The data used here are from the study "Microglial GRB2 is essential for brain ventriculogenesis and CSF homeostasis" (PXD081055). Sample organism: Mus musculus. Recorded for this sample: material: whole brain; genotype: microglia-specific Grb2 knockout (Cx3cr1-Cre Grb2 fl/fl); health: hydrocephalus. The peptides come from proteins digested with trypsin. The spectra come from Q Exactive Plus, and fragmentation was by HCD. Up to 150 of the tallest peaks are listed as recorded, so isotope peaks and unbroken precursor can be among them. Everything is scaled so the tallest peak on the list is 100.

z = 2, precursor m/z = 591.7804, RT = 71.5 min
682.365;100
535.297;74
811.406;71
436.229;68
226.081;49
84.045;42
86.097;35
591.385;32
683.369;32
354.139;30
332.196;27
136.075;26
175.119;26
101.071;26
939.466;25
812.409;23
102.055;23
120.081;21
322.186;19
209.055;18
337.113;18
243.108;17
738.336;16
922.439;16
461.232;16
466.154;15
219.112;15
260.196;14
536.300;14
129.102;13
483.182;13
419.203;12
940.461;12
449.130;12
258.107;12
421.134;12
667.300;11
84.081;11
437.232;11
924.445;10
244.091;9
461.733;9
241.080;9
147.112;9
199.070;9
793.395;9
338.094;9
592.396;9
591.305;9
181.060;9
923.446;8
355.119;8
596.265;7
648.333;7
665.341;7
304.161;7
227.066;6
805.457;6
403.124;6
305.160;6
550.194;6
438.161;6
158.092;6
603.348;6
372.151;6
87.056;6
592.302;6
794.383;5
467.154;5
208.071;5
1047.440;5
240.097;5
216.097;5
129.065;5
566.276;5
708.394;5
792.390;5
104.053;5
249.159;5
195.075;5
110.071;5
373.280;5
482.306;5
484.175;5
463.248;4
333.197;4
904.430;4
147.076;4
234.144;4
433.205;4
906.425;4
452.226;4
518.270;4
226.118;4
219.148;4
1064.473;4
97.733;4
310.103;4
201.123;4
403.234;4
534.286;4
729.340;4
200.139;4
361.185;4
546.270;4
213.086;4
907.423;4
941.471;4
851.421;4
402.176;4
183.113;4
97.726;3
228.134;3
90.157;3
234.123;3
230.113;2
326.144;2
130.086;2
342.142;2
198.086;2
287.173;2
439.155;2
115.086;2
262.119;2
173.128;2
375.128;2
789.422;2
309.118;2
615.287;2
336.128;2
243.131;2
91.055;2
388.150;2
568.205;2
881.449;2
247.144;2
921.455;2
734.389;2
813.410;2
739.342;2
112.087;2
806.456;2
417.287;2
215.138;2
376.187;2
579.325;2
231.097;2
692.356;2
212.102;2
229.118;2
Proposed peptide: ENQEFVNFR 0.99
Elemental formula: C52H75N15O17; Theoretical neutral mass: 1181.5465 Da; Backbone bonds with an ion: 7 of 8; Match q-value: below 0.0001; Organism: Mus musculus; Observed mass: 1181.546 Da
Interpreted peaks: 175.119 = y1, 322.186 = y2, 436.229 = y3, 535.297 = y4, 682.365 = y5, 811.406 = y6, 939.466 = y7, 244.091 = b2, 372.151 = b3, 158.092 = y1-NH3, 305.160 = y2-NH3, 419.203 = y3-NH3, 518.270 = y4-NH3, 665.341 = y5-NH3, 793.395 = y6-H2O, 794.383 = y6-NH3, 921.455 = y7-H2O, 922.439 = y7-NH3, 461.232 = y7-H2O++, 226.081 = b2-H2O, 227.066 = b2-NH3, 354.139 = b3-H2O, 483.182 = b4-H2O, 102.055 = a1, 216.097 = a2, 219.148 = internal-FV-CO, 230.113 = internal-QE-CO, 234.123 = internal-NF-CO, 240.097 = internal-QE-H2O, 243.108 = internal-NQ, 247.144 = internal-FV, 258.107 = internal-QE, 262.119 = internal-NF, 361.185 = internal-FVN, 376.187 = internal-EFV, 84.045 = immonium E-H2O, 87.056 = immonium N, 101.071 = immonium Q, 112.087 = immonium R-NH3, 120.081 = immonium F, 437.232 = y3 M+1, 461.733 = y7-H2O++ M+1, 536.300 = y4 M+1, 683.369 = y5 M+1, 812.409 = y6 M+1, 813.410 = y6 M+2, 923.446 = y7-NH3 M+1, 940.461 = y7 M+1, 941.471 = y7 M+2
Looks chimeric with: KFVEVMTEYNATQSK (3+), giving 147.112 = y1, 234.144 = y2, 463.248 = y4, 534.286 = y5, 603.348 = b5, 648.333 = y6, 734.389 = b6